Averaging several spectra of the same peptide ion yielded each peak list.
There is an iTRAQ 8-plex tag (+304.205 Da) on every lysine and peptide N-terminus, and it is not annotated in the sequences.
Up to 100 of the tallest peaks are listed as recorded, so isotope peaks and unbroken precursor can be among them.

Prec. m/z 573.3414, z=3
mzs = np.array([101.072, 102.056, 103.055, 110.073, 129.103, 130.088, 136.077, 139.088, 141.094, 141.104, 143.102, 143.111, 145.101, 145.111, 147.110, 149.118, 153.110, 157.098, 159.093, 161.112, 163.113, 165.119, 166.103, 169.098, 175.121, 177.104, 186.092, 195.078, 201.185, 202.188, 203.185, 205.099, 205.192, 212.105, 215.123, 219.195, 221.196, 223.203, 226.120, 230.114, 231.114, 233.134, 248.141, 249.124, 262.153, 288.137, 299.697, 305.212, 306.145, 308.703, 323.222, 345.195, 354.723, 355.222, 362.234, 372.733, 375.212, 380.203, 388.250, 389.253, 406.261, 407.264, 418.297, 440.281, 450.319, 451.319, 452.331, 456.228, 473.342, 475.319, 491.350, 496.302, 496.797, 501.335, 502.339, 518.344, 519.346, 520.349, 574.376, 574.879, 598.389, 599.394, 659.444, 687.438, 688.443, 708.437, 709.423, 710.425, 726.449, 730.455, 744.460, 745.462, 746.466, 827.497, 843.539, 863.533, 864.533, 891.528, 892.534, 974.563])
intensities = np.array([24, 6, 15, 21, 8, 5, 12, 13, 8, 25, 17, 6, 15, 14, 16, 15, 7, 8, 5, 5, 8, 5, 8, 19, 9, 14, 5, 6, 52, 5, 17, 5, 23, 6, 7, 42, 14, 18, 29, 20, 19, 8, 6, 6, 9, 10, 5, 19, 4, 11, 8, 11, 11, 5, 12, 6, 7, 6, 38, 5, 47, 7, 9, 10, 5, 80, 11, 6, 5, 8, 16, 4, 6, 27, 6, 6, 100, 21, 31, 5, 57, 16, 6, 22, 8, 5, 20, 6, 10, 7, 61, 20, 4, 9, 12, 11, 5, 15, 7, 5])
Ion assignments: y1 +K 451.319, y2 +F 598.389, y2 2+ 299.697, y3 +Q 726.449, y4 +T 827.497, y5 +F 974.563, b1 +T 406.261, b2 +L 519.346, b4 +PA 687.438, b5 +G 744.460, b6 +F 891.528, y3-H2O 708.437, y3-NH3 709.423, b2-H2O 501.335, a2 491.350, a4 659.444, a6 863.533, int. PAG 226.120, int. GFT-H2O 288.137, int. GFT 306.145, imm. Q 101.072, tag ion 305.212, b1 isotope 407.264, y1 isotope 452.331, b2-H2O isotope 502.339, b2 isotope 520.349, y2 isotope 599.394, b4 isotope 688.443, y3-NH3 isotope 710.425, b5 isotope 745.462, b5 2nd isotope 746.466, a6 isotope 864.533, b6 isotope 892.534
Ranking:
* TLPAGFTQFK	99%
Modified residues: only the fixed ones
Calculated mass: 1717.0024 Da
Explained intensity: 47%
Protein: Probable L,D-transpeptidase YnhG (ynhG, P76193)
Order taken from the database: P3-A4

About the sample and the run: The biological material was derived from Escherichia coli. Precursors were fragmented using HCD.